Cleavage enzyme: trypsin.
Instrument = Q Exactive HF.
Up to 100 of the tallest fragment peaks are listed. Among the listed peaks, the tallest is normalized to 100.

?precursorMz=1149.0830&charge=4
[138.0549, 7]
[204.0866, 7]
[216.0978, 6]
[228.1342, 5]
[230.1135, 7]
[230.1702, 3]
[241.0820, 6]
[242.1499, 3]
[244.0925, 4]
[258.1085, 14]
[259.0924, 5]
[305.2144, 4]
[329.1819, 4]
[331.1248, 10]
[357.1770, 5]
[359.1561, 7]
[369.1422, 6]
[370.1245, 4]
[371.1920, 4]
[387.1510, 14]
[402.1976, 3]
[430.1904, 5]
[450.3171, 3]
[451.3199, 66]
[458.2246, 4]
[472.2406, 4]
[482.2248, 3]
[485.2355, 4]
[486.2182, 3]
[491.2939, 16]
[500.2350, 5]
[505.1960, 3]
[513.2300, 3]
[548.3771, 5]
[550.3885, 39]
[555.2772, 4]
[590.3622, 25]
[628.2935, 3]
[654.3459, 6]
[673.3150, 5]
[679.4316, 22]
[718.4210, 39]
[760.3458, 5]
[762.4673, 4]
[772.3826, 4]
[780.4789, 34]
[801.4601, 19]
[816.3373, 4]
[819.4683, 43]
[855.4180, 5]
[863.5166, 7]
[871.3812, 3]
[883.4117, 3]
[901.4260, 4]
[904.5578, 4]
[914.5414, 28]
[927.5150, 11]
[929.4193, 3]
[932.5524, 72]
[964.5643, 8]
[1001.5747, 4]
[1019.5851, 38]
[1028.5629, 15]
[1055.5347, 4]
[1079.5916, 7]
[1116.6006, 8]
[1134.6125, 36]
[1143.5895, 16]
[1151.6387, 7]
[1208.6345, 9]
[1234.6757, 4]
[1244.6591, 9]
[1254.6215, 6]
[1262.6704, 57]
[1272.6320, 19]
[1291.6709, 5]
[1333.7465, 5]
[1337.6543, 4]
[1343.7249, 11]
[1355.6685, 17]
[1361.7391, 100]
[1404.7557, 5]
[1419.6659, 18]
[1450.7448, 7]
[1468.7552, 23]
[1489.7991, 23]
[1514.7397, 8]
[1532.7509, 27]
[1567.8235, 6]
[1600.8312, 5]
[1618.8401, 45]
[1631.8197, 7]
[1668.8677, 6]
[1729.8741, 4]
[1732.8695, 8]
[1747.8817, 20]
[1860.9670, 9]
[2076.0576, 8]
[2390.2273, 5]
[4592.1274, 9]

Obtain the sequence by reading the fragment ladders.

The neutral mass of the precursor (m/z 1149.0830, 4+) is 4592.303 Da.

The y ladder begins at 19.018 (water plus a proton) and is read from the C-terminus:
y1 451.3199: +432.3021 = K(+304.21)
y2 550.3885: +99.0686 = V
y3 679.4316: +129.0431 = E
y4 780.4789: +101.0473 = T
y5 927.5150: +147.0361 = M(+15.99)
y6 1028.5629: +101.0479 = T
y7 1143.5895: +115.0266 = D
y8 1272.6320: +129.0425 = E
y9 1419.6659: +147.0339 = M(+15.99)
y10 1532.7509: +113.0850 = L/I
y11 1631.8197: +99.0688 = V
y12 1732.8695: +101.0498 = T
From the last y ion up to MH+: 2860.44 = a stretch of undetermined residues

For the b series, read from the N-terminus and start from a proton (1.007):
b1 491.2939: +490.2866 = W with the terminal +304.21
b2 590.3622: +99.0683 = V
b3 718.4210: +128.0588 = Q
b4 819.4683: +101.0473 = T
b5 932.5524: +113.0841 = L/I
b6 1019.5851: +87.0327 = S
b7 1134.6125: +115.0274 = D
b8 1262.6704: +128.0579 = Q
b9 1361.7391: +99.0687 = V
b10 1489.7991: +128.0600 = Q
b11 1618.8401: +129.0410 = E
b12 1747.8817: +129.0416 = E
b13 1860.9670: +113.0853 = L/I
b15 2076.0576: +215.0906 = a gap, perhaps N + T, or Q + S
b? 2390.2273: +314.1697 = a stretch of undetermined residues

Given the precursor mass, the b ion at 2390.2273 and the y ion at 1732.8695 break bonds that are 471.22 apart: a stretch of undetermined residues

These singly charged ions give only part of the sequence: (tmtpro)-WVQTLSDQVQEEL[215.0906 Da][314.1697 Da][471.22 Da]TVLM(ox)EDTM(ox)TEVK(tmtpro). Mass does not tell L from I, so L stands for either.

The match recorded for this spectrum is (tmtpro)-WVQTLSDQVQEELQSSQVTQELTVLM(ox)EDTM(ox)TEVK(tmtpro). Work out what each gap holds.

Gap 215.0906 -> QS (215.091)
Gap 314.1697 -> SQV (314.159)
Gap 471.22 -> TQEL (471.233)
Total: 4592.301 Da calculated, 4592.303 Da from the precursor.

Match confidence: 99%
Peak annotations: y1 = 451.3199 | y2 = 550.3885 | y3 = 679.4316 | y4 = 780.4789 | y5 = 927.5150 | y6 = 1028.5629 | y7 = 1143.5895 | y8 = 1272.6320 | y9 = 1419.6659 | y10 = 1532.7509 | y11 = 1631.8197 | y12 = 1732.8695 | b1 = 491.2939 | b2 = 590.3622 | b3 = 718.4210 | b4 = 819.4683 | b5 = 932.5524 | b6 = 1019.5851 | b7 = 1134.6125 | b8 = 1262.6704 | b9 = 1361.7391 | b10 = 1489.7991 | b11 = 1618.8401 | b12 = 1747.8817 | b13 = 1860.9670 | b15 = 2076.0576 | b18 = 2390.2273 | y4-H2O = 762.4673 | y5-CH4SO = 863.5166 | y6-CH4SO = 964.5643 | y7-CH4SO = 1079.5916 | y8-CH4SO = 1208.6345 | y8-H2O = 1254.6215 | y9-CH4SO = 1355.6685 | y10-CH4SO = 1468.7552 | y10-H2O = 1514.7397 | y11-CH4SO = 1567.8235 | y12-CH4SO = 1668.8677 | b4-H2O = 801.4601 | b5-H2O = 914.5414 | b6-H2O = 1001.5747 | b7-H2O = 1116.6006 | b8-H2O = 1244.6591 | b9-H2O = 1343.7249 | b11-H2O = 1600.8312 | b12-H2O = 1729.8741 | a5 = 904.5578 | a8 = 1234.6757 | a9 = 1333.7465 | QS internal = 216.0978 | VQ internal = 228.1342 | QT internal = 230.1135 | EE-H2O internal = 241.0820 | LQ internal = 242.1499 | DQ internal = 244.0925 | QE internal = 258.1085 | EE internal = 259.0924 | VQT internal = 329.1819 | SDQ internal = 331.1248 | VQE internal = 357.1770 | TQE internal = 359.1561 | QEE-H2O internal = 369.1422 | ELQ internal = 371.1920 | QEE internal = 387.1510 | SSQV internal = 402.1976 | SDQV internal = 430.1904 | ELQS internal = 458.2246 | TQEL internal = 472.2406 | QVQE internal = 485.2355 | VQEE internal = 486.2182 | QEEL internal = 500.2350 | LM(ox)ED internal = 505.1960 | whole tag = 305.2144